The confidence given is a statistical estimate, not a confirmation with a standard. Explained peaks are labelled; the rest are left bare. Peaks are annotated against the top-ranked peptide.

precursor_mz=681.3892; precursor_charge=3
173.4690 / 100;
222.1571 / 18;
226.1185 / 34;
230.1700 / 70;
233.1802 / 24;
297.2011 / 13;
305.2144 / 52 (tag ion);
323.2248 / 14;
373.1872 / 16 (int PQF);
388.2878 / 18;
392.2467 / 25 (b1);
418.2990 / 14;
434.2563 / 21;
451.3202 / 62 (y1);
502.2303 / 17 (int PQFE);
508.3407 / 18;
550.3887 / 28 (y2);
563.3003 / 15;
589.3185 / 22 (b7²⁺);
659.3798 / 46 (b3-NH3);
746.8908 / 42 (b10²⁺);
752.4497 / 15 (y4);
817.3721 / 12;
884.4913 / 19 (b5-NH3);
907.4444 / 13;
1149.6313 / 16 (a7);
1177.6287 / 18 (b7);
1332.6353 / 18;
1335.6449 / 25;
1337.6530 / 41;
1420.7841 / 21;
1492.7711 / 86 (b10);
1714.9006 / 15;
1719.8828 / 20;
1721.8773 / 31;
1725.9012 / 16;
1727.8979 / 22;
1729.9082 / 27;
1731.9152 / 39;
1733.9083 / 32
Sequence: [+304.2054]-SQRPQFELSDVK[+304.2054] (90%)
Modifications: an iTRAQ 8-plex tag on the N-terminus and an iTRAQ 8-plex tag on K12; Calculated monoisotopic mass: 2041.1418 Da; Explained intensity: 40%; Precursor neutral mass: 2041.146 Da; Order not fixed by the main ion series: Q2-E7, S9-D10

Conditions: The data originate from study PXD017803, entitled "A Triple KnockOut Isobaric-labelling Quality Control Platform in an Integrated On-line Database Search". The origin of the sample is Saccharomyces cerevisiae. The study presents a quality control platform for isobaric-tag (TMTpro) quantification built on a Triple Knock-Out yeast digest standard, in which knockout channels reveal ratio compression from ion interference. Labelled standard digests are acquired with different acquisition methods to compare interference and instrument performance. Proteins were digested with trypsin. Fragmentation used: HCD.